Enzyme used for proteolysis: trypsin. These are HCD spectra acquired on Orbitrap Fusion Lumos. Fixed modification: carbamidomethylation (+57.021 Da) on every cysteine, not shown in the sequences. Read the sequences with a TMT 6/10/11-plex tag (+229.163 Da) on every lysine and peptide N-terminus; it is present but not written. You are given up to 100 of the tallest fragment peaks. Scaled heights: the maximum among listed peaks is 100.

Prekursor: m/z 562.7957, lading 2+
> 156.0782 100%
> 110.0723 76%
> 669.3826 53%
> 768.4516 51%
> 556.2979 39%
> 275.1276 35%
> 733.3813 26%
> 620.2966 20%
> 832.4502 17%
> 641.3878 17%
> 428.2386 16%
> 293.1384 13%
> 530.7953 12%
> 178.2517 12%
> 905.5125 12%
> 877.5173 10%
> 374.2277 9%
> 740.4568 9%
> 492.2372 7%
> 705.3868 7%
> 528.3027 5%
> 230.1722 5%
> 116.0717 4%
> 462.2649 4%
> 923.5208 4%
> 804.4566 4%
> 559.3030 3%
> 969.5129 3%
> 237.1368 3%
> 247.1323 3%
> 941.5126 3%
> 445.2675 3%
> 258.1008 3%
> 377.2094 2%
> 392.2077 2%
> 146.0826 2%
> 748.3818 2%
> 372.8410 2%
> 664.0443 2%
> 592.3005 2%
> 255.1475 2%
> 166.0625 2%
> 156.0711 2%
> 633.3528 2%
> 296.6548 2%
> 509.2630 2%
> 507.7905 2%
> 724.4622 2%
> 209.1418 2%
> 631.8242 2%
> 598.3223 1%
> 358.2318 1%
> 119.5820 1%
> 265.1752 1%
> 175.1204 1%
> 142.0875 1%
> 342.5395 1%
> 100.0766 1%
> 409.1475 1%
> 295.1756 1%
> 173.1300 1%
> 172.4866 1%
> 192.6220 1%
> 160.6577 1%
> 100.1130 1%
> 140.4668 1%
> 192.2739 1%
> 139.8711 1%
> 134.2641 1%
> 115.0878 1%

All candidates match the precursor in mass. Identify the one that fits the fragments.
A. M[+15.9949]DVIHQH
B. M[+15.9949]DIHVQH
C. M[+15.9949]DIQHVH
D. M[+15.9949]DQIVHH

M[+15.9949]DQIVHH, choice D.

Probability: 99%
Interpreted peaks:
110.0723,imm H
156.0782,y1+
209.1418,int(VH-CO)
230.1722,cleaved tag
237.1368,int(VH)
275.1276,y2-H2O+
293.1384,y2+
377.2094,b1+
392.2077,y3+
428.2386,b2-CH4SO+
492.2372,b2+
530.7953,parent-CH4SO++
556.2979,b3-CH4SO+
592.3005,a3+
620.2966,b3+
633.3528,y5+
669.3826,b4-CH4SO+
705.3868,a4+
733.3813,b4+
748.3818,y6+
768.4516,b5-CH4SO+
804.4566,a5+
832.4502,b5+
905.5125,b6-CH4SO+
941.5126,a6+
969.5129,b6+